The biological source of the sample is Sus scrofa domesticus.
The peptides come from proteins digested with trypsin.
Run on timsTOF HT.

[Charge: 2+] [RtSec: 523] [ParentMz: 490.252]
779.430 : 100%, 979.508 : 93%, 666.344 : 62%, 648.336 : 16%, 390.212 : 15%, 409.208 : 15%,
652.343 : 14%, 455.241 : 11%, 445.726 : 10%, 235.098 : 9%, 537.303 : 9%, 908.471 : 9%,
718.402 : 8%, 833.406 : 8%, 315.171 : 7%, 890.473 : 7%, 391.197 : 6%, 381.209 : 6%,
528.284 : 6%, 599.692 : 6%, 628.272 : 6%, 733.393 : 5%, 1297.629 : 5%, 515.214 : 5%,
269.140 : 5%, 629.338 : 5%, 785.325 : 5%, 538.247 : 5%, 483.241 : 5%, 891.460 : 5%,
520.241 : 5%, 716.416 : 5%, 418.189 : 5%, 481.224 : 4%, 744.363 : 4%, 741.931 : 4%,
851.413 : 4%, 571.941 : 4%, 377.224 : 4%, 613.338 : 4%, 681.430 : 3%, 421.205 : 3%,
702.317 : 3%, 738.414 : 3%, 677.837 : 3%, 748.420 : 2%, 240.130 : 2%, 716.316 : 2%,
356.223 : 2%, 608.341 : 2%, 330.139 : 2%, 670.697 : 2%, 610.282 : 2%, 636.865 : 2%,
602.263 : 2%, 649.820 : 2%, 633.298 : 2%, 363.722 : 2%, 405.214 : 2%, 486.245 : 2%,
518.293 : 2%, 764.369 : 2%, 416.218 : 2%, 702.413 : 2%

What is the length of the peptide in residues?
A total of 8 residues.

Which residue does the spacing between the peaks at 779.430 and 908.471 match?
Here the gap is 129.041, a match for glutamate (E) with its residue mass of 129.043.

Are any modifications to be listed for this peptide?
None to report.

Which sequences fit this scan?
AEIEKFDK - 99%

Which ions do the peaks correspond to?
y6+ 779.430, p+ 979.508, y5+ 666.344, y5-H2O+ 648.336, y3+ 409.208, y4+ 537.303, y7+ 908.471, b7+ 833.406, y3-H2O+ 391.197, y6-H2O++ 381.209, int(EKFD) 520.241, int(EKF) 405.214, int(IEKF) 518.293

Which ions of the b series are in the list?
b7.

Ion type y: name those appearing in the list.
y3, y4, y5, y6 and y7.